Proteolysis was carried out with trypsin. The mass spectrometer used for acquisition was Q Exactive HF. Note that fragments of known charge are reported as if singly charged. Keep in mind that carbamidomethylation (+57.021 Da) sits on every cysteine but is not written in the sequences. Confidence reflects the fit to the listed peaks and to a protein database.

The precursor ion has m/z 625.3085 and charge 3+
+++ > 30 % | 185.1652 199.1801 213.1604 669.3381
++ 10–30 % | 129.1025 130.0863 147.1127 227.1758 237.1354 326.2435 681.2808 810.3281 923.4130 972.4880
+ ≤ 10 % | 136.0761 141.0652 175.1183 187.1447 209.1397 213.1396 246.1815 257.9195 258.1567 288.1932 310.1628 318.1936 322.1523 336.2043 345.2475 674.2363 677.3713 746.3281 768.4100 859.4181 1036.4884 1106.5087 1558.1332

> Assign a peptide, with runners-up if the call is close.
HVVFGEVADDQSMNVVK, firm

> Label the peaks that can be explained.
147.1127: y(1), 246.1815: y(2), 345.2475: y(3), 677.3713: y(6), 1106.5087: y(10), 237.1354: b(2), 336.2043: b(3), 669.3381: b(6), 768.4100: b(7), 129.1025: y(1)-H2O, 130.0863: y(1)-NH3, 318.1936: b(3)-H2O, 209.1397: a(2)